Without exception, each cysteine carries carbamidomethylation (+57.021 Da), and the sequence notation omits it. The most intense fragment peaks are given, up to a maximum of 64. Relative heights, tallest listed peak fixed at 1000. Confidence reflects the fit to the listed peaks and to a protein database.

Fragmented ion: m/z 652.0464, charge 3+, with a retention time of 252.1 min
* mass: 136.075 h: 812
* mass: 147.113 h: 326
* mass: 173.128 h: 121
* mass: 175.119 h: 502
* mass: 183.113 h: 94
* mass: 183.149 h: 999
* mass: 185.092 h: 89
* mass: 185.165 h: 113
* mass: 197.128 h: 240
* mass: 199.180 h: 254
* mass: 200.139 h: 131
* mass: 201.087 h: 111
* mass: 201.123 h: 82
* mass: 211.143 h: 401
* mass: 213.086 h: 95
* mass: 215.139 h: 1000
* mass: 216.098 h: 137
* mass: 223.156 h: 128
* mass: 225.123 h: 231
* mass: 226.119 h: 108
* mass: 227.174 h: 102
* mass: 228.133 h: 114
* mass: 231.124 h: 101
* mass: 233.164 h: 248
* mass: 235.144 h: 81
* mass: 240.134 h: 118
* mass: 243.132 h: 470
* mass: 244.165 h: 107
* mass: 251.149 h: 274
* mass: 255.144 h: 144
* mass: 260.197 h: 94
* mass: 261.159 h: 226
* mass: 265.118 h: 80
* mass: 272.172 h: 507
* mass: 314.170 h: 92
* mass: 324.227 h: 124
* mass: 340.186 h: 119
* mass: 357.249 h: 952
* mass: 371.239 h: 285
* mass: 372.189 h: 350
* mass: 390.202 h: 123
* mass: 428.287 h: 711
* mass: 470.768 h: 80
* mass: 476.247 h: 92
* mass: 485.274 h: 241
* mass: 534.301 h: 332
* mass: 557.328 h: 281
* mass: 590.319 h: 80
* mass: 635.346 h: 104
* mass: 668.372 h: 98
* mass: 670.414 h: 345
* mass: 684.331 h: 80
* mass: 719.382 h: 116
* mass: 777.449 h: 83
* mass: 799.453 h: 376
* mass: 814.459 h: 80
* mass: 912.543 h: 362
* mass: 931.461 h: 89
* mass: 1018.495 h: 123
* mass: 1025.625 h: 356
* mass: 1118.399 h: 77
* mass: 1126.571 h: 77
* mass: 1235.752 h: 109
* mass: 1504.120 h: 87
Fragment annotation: y1 +K at 147.113 | y2 +L at 260.197 | y3 +P at 357.249 | y4 +A at 428.287 | y5 +E at 557.328 | y6 +L at 670.414 | y7 +E at 799.453 | y8 +L at 912.543 | y9 +L at 1025.625 | y11 +PI at 1235.752 | b2 +EI at 243.132 | b3 +F at 390.202 | b5 +LS at 590.319 | b2-18 at 225.123 | b3-18 at 372.189 | b4-18 at 485.274 | a2 at 215.139 | int. LS-28 at 173.128 | int. LS-18 at 183.113 | int. PI-28 at 183.149 | int. IL-28 at 199.180 | int. EA at 201.087 | int. LS at 201.123 | int. PI at 211.143 | int. SQ at 216.098 | int. QP at 226.119 | int. IL at 227.174 | int. IF-28 at 233.164 | int. IF at 261.159 | int. LEA at 314.170 | int. PIL at 324.227 | int. FLSQ at 476.247
Possible identities:
#1 EIFLSQPILLELEAPLK via the M+1 peak (85%)
#2 none of these (15%)
Mods: none
Chemical formula: C93H153N19O26
Calculated mass: 1952.1234 Da
Neutral mass: 1953.117 Da (M+1 peak)

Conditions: Organism of origin: Homo sapiens. Conditions of this sample: material: colon mucosa biopsy; clinical group: rheumatoid arthritis, gastrointestinal healthy; method: label-free LC-MS/MS, Q Exactive Plus, positive DDA. Proteolytic enzyme: trypsin. The data were collected using HCD fragmentation.